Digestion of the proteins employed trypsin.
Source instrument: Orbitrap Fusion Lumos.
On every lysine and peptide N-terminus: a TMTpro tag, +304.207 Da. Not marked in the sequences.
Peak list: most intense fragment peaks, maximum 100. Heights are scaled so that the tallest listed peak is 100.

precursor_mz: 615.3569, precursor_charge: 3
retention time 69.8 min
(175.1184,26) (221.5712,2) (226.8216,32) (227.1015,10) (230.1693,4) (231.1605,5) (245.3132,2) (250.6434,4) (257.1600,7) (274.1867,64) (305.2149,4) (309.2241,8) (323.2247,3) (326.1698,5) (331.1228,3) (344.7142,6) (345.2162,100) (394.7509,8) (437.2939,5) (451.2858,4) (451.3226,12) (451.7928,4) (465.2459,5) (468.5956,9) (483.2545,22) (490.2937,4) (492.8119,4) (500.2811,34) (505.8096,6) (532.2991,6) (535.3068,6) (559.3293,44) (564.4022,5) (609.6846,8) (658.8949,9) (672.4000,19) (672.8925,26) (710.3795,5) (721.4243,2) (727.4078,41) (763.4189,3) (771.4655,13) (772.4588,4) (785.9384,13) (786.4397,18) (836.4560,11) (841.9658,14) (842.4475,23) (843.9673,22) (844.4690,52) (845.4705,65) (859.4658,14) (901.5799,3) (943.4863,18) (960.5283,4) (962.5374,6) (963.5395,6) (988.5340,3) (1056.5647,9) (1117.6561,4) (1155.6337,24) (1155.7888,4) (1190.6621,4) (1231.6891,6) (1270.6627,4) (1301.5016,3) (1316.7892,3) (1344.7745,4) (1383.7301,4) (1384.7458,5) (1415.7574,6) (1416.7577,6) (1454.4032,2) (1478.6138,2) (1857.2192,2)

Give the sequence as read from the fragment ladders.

A precursor at m/z 615.3569 with charge 3+ means a neutral mass of 1843.049 Da.

y series, read from the C-terminus, beginning at water plus a proton (19.018):
y1 175.1184: +156.1006 = R
y2 274.1867: +99.0683 = V
y4 500.2811: +226.0944 = maybe E + P; order not shown
y6 727.4078: +227.1267 = maybe A + R, or L/I + N, or Q + V; order not shown
y8 943.4863: +216.0785 = maybe C + L/I, or D + T, or E + S; order not shown
y9 1056.5647: +113.0784 = L/I
y10 1155.6337: +99.0690 = V
y11 1270.6627: +115.0290 = D
y12 1383.7301: +113.0674 = L/I
From the end of the y ladder to the whole peptide (MH+): 460.33 = R with the terminal +304.21

b series, read from the N-terminus, beginning at a proton (1.007):
b(n) 901.5799: +900.5726 = a stretch of undetermined residues
b(n) 1117.6561: +216.0762 = maybe C + L/I, or D + T, or E + S; order not shown
b(n) 1231.6891: +114.0330 = N
b(n) 1344.7745: +113.0854 = L/I

These steps get as far as RLDVL[216.0762 Da]NL[226.0944 Da]VR, leaving the gaps open. Any L could be I.

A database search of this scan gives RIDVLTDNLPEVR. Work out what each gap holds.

216.0762 Da is TD, whose residues add up to 216.075.
226.0944 Da is PE, whose residues add up to 226.095.
Its calculated mass is 1843.049 Da, and the precursor gives 1843.049.

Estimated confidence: 99%
Fragment ions: y1 (175.1184), PE internal (227.1015), b1++ (231.1605), y4++ (250.6434), y2-NH3 (257.1600), y2 (274.1867), cleaved tag (305.2149), PEV internal (326.1698), TDN internal (331.1228), b3++ (345.2162), b4++ (394.7509), b5++ (451.2858), y4-NH3 (483.2545), b6-H2O++ (492.8119), y4 (500.2811), b7++ (559.3293), p-NH3+++ (609.6846), b3-NH3 (672.4000), b9++ (672.8925), y6-NH3 (710.3795), b10++ (721.4243), y6 (727.4078), b4-NH3 (771.4655), b11++ (785.9384), b11++ iso1 (786.4397), b5 (901.5799), y8 (943.4863), y9 (1056.5647), b7 (1117.6561), y10 (1155.6337), b8 (1231.6891), y11 (1270.6627), a9 (1316.7892), b9 (1344.7745), y12 (1383.7301)